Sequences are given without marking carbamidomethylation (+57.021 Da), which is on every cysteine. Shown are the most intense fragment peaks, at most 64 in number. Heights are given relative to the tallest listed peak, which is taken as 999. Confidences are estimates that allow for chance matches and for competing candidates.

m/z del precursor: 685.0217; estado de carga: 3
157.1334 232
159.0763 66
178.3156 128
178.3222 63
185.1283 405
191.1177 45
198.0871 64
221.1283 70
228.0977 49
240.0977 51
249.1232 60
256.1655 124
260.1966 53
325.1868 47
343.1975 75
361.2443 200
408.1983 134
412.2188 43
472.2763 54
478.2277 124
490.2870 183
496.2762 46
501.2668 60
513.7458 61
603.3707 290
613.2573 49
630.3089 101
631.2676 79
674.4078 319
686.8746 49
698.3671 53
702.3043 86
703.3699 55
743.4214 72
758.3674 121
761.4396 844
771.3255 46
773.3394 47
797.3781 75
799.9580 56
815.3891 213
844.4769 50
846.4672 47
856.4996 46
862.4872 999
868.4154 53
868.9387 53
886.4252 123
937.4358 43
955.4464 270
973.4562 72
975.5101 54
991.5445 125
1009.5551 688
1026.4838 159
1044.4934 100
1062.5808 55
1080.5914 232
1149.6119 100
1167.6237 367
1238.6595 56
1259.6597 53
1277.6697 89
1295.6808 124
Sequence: LAASSAEQGASAFTSALETLK
Assignment confidence: 99%
Close rivals: -
Elemental formula: C88H145N23O33
Theoretical neutral mass: 2052.0375 Da
Share of listed intensity explained: 83%
Backbone bonds with an ion: 17 of 20
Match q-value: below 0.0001
Residues the ladder does not order: L1-A2, S5-A6, L20-K21
Assigned peaks:
a2 157.1334
AS internal 159.0763
b2 185.1283
FT-CO internal 221.1283
FT internal 249.1232
b3 256.1655
y2 260.1966
b4-H2O 325.1868
b4 343.1975
y3 361.2443
b5-H2O 412.2188
y4-H2O 472.2763
y4 490.2870
y9-H2O²⁺ 496.2762
b6 501.2668
y5 603.3707
b7 630.3089
y6 674.4078
y14-H2O²⁺ 703.3699
b8 758.3674
y7 761.4396
b9-H2O 797.3781
b9 815.3891
y8-H2O 844.4769
y8 862.4872
b10-H2O 868.4154
b10 886.4252
b11-H2O 955.4464
b11 973.4562
y9-H2O 991.5445
y9 1009.5551
b12-H2O 1026.4838
b12 1044.4934
y10-H2O 1062.5808
y10 1080.5914
y11-H2O 1149.6119
y11 1167.6237
y12 1238.6595
y13-H2O 1277.6697
y13 1295.6808

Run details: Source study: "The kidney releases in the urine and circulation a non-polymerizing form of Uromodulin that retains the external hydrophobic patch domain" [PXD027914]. The sample: organism: Homo sapiens; method: Orbitrap Fusion Lumos, trypsin digest, EThcD. The peptides result from digestion with trypsin. Fragmentation = HCD.